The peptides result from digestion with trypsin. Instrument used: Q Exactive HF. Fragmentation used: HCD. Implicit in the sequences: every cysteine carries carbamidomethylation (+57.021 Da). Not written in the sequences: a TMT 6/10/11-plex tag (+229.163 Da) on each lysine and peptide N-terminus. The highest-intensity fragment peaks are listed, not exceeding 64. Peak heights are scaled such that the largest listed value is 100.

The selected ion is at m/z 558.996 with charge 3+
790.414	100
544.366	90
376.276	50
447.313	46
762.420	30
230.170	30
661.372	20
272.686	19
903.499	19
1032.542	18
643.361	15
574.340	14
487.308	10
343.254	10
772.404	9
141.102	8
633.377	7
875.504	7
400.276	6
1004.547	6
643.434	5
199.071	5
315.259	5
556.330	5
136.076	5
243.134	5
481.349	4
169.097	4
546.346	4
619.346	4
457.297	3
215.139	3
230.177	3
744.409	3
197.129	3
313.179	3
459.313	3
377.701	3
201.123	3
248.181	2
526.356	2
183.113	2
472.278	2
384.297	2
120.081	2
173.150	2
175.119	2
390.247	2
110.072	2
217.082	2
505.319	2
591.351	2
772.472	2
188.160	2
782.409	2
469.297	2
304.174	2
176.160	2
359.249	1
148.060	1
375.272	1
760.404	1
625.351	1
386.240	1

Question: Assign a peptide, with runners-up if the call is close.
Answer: LGSSSEIEVPAK
Certainty: 0.99
Other possibilities: none

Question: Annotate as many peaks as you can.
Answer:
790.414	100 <b6>
544.366	90 <y3>
376.276	50 <y1>
447.313	46 <y2>
762.420	30 <a6>
230.170	30 <tag ion>
661.372	20 <b5>
272.686	19 <y3²⁺>
903.499	19 <b7>
1032.542	18 <b8>
643.361	15 <b5-H2O>
574.340	14 <b4>
487.308	10 <b3>
343.254	10 <b1>
772.404	9 <b6-H2O>
141.102	8 <int(PA-CO)>
633.377	7 <a5>
875.504	7 <a7>
400.276	6 <b2>
1004.547	6 <a8>
643.434	5 <y4>
199.071	5 <int(SE-H2O)>
315.259	5 <a1>
556.330	5 <b4-H2O>
136.076	5 <unassigned>
243.134	5 <int(EI)>
481.349	4 <unassigned>
169.097	4 <int(PA)>
546.346	4 <a4>
619.346	4 <unassigned>
457.297	3 <unassigned>
215.139	3 <int(EI-CO)>
230.177	3 <unassigned>
744.409	3 <unassigned>
197.129	3 <int(VP)>
313.179	3 <unassigned>
459.313	3 <a3>
377.701	3 <unassigned>
201.123	3 <unassigned>
248.181	2 <unassigned>
526.356	2 <y3-H2O>
183.113	2 <unassigned>
472.278	2 <unassigned>
384.297	2 <unassigned>
120.081	2 <unassigned>
173.150	2 <unassigned>
175.119	2 <unassigned>
390.247	2 <unassigned>
110.072	2 <unassigned>
217.082	2 <int(SE)>
505.319	2 <unassigned>
591.351	2 <unassigned>
772.472	2 <y5>
188.160	2 <unassigned>
782.409	2 <unassigned>
469.297	2 <b3-H2O>
304.174	2 <unassigned>
176.160	2 <unassigned>
359.249	1 <y1-NH3>
148.060	1 <unassigned>
375.272	1 <unassigned>
760.404	1 <unassigned>
625.351	1 <unassigned>
386.240	1 <unassigned>

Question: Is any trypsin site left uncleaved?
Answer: No site was missed.

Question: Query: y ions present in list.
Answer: y1, y2, y3, y4 and y5.